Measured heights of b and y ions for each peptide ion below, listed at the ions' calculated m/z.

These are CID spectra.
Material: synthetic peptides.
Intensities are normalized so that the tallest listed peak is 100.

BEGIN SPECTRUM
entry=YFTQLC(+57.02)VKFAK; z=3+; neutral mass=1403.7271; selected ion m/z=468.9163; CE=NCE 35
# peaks
m=147.113;h=0.5 <y1>
m=183.113;h=0.1 <y3^2>
m=218.150;h=0.2 <y2>
m=247.160;h=0.2 <y4^2>
m=296.694;h=0.2 <y5^2>
m=311.139;h=15.6 <b2>
m=365.218;h=1.3 <y3>
m=376.710;h=1.5 <y6^2>
m=412.187;h=1.3 <b3>
m=433.252;h=5.1 <y7^2>
m=493.313;h=0.6 <y4>
m=497.281;h=5.7 <y8^2>
m=547.805;h=100.0 <y9^2>
m=592.382;h=0.8 <y5>
m=594.299;h=0.2 <b9^2>
m=621.339;h=11.8 <y10^2>
m=629.818;h=1.2 <b10^2>
m=653.329;h=0.3 <b5>
m=752.412;h=0.6 <y6>
m=813.360;h=0.1 <b6>
m=865.496;h=1.0 <y7>
m=912.428;h=0.1 <b7>
m=993.555;h=0.1 <y8>
m=1040.523;h=0.1 <b8>
m=1094.603;h=0.1 <y9>
END SPECTRUM

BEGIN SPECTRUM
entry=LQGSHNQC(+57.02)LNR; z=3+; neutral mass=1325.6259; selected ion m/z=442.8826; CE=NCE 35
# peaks
m=145.085;h=0.1 <y2^2>
m=175.119;h=0.3 <y1>
m=201.627;h=0.1 <y3^2>
m=242.150;h=10.1 <b2>
m=262.135;h=0.1 <b5^2>
m=281.642;h=0.2 <y4^2>
m=289.162;h=1.0 <y2>
m=299.171;h=0.6 <b3>
m=319.156;h=0.7 <b6^2>
m=345.671;h=0.2 <y5^2>
m=383.186;h=1.2 <b7^2>
m=386.203;h=0.1 <b4>
m=402.246;h=1.2 <y3>
m=402.693;h=2.9 <y6^2>
m=463.201;h=0.7 <b8^2>
m=471.222;h=2.3 <y7^2>
m=514.738;h=2.0 <y8^2>
m=519.743;h=0.3 <b9^2>
m=523.262;h=0.6 <b5>
m=543.249;h=100.0 <y9^2>
m=562.277;h=2.4 <y4>
m=576.764;h=0.3 <b10^2>
m=607.278;h=6.0 <y10^2>
m=637.305;h=0.2 <b6>
m=690.335;h=0.7 <y5>
m=765.364;h=0.1 <b7>
m=804.378;h=0.8 <y6>
m=925.394;h=0.1 <b8>
m=941.437;h=0.1 <y7>
m=1028.469;h=0.1 <y8>
m=1038.479;h=0.1 <b9>
m=1085.490;h=0.1 <y9>
END SPECTRUM

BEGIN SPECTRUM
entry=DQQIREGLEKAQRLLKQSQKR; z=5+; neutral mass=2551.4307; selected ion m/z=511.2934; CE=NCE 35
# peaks
m=175.119;h=3.7 <y1>
m=216.126;h=0.7 <y5^3>
m=216.140;h=0.7 <y3^2>
m=244.093;h=9.8 <b2>
m=258.824;h=0.2 <y6^3>
m=259.656;h=1.0 <y4^2>
m=303.214;h=1.1 <y2>
m=321.172;h=1.8 <b5^2>
m=323.685;h=1.1 <y5^2>
m=372.151;h=5.7 <b3>
m=386.247;h=1.0 <y9^3>
m=387.733;h=0.5 <y6^2>
m=399.879;h=3.9 <b10^3>
m=414.204;h=1.6 <b7^2>
m=423.558;h=1.1 <b11^3>
m=428.933;h=0.8 <y10^3>
m=431.272;h=1.7 <y3>
m=444.275;h=1.3 <y7^2>
m=452.613;h=6.5 <y11^3>
m=485.235;h=100.0 <b4>
m=500.817;h=36.8 <y8^2>
m=518.278;h=21.5 <b13^3>
m=518.305;h=21.5 <y4>
m=535.267;h=0.9 <b9^2>
m=538.325;h=17.6 <y13^3>
m=555.973;h=2.5 <b14^3>
m=576.020;h=8.8 <y14^3>
m=593.667;h=2.5 <b15^3>
m=595.027;h=17.9 <y15^3>
m=599.315;h=8.8 <b10^2>
m=636.366;h=4.2 <b16^3>
m=638.041;h=5.7 <y16^3>
m=641.337;h=0.9 <b5>
m=642.897;h=2.3 <y10^2>
m=646.363;h=2.8 <y5>
m=678.415;h=5.0 <y11^2>
m=690.075;h=1.3 <y17^3>
m=727.769;h=0.4 <y18^3>
m=742.463;h=1.8 <y12^2>
m=770.379;h=3.0 <b6>
m=770.456;h=3.0 <y19^3>
m=774.458;h=0.6 <y6>
m=776.913;h=0.7 <b13^2>
m=793.447;h=0.2 <b20^3>
m=813.142;h=0.2 <y20^3>
m=827.401;h=1.4 <b7>
m=833.455;h=0.5 <b14^2>
m=863.526;h=0.1 <y14^2>
m=887.542;h=0.1 <y7>
m=892.037;h=0.1 <y15^2>
m=940.485;h=0.3 <b8>
m=956.558;h=0.1 <y16^2>
m=1000.626;h=0.1 <y8>
m=1018.074;h=0.1 <b17^2>
m=1034.609;h=0.1 <y17^2>
m=1069.527;h=0.6 <b9>
m=1125.619;h=0.1 <b19^2>
m=1156.727;h=0.1 <y9>
END SPECTRUM

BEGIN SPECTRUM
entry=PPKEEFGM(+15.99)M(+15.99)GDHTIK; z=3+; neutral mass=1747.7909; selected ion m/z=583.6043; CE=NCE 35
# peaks
m=181.126;h=0.9 <y3^2>
m=195.113;h=1.9 <b2>
m=249.655;h=2.9 <y4^2>
m=260.197;h=6.9 <y2>
m=291.150;h=0.6 <b5^2>
m=307.169;h=0.9 <y5^2>
m=323.208;h=5.5 <b3>
m=335.680;h=4.5 <y6^2>
m=361.245;h=9.3 <y3>
m=364.684;h=4.7 <b6^2>
m=393.195;h=3.9 <b7^2>
m=409.197;h=23.2 <y7^2>
m=452.250;h=13.6 <b4>
m=466.713;h=9.5 <b8^2>
m=482.715;h=27.4 <y8^2>
m=498.303;h=45.5 <y4>
m=511.226;h=20.2 <y9^2>
m=540.230;h=13.2 <b9^2>
m=568.741;h=18.6 <b10^2>
m=613.330;h=8.8 <y5>
m=626.255;h=41.8 <b11^2>
m=649.281;h=12.0 <y11^2>
m=670.352;h=30.2 <y6>
m=694.784;h=16.4 <b12^2>
m=713.802;h=21.4 <y12^2>
m=728.361;h=12.3 <b6>
m=745.308;h=31.2 <b13^2>
m=777.850;h=22.1 <y13^2>
m=785.383;h=19.4 <b7>
m=801.850;h=81.2 <b14^2>
m=817.387;h=37.3 <y7>
m=826.376;h=100.0 <y14^2>
m=932.418;h=7.0 <b8>
m=964.423;h=2.2 <y8>
m=1021.444;h=4.6 <y9>
m=1079.454;h=0.2 <b9>
m=1168.513;h=0.6 <y10>
m=1251.502;h=1.8 <b11>
END SPECTRUM

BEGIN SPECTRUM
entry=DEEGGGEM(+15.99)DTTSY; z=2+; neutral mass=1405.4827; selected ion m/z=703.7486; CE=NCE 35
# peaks
m=245.077;h=17.4 <b2>
m=269.113;h=46.2 <y2>
m=370.161;h=23.3 <y3>
m=374.119;h=29.4 <b3>
m=431.141;h=13.2 <b4>
m=471.209;h=23.0 <y4>
m=488.162;h=23.3 <b5>
m=545.184;h=11.7 <b6>
m=586.235;h=70.0 <y5>
m=674.226;h=50.1 <b7>
m=733.271;h=39.9 <y6>
m=821.262;h=56.0 <b8>
m=862.313;h=19.7 <y7>
m=919.335;h=32.6 <y8>
m=936.289;h=24.5 <b9>
m=976.356;h=21.6 <y9>
m=1033.378;h=51.6 <y10>
m=1037.336;h=53.2 <b10>
m=1138.384;h=100.0 <b11>
m=1162.421;h=6.5 <y11>
m=1225.416;h=92.3 <b12>
m=1291.463;h=1.1 <y12>
END SPECTRUM